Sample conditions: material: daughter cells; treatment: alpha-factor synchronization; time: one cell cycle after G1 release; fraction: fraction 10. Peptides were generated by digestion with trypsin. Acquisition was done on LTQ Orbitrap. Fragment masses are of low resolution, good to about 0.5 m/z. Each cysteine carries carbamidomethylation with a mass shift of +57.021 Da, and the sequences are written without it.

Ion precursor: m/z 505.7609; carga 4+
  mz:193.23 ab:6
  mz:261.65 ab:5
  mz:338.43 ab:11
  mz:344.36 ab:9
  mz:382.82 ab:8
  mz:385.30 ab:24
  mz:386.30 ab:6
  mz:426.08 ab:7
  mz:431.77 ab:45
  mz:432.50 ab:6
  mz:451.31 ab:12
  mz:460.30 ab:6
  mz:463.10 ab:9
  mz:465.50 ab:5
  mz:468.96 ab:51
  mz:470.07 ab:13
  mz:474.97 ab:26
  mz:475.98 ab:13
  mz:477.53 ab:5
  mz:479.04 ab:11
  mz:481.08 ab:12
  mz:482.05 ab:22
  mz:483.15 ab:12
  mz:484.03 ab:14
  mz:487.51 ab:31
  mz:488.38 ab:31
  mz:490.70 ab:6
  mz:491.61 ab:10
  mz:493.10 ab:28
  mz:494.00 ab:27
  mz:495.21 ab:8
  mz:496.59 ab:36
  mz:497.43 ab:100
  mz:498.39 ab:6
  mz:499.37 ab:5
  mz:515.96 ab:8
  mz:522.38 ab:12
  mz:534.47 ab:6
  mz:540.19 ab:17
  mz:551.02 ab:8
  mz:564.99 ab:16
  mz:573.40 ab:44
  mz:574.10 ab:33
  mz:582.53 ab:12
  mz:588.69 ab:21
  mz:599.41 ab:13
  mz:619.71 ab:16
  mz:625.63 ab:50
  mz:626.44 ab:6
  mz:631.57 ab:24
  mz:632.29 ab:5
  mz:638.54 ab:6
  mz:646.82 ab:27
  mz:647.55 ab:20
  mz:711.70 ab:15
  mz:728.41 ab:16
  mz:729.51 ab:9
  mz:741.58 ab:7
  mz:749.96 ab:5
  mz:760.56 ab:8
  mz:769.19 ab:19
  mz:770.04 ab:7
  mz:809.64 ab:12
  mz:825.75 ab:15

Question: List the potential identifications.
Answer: KEILDEFDENHKHPIR (99%)

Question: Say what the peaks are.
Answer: 431.77: y_10^3, 573.40: y_9^2, 646.82: y_10^2, 631.57: y_15^3, 385.30: y_3, 769.19: y_12^2, 728.41: b_6, 711.70: y_11^2, 825.75: y_13^2, 599.41: b_5, 522.38: y_4, 451.31: y_7^2, 344.36: y_8^3, 729.51: b_6 13C, 382.82: y_9^3, 515.96: y_8^2, 193.23: y_3^2, 386.30: y_3 13C, 749.96: b_12^2, 261.65: y_4^2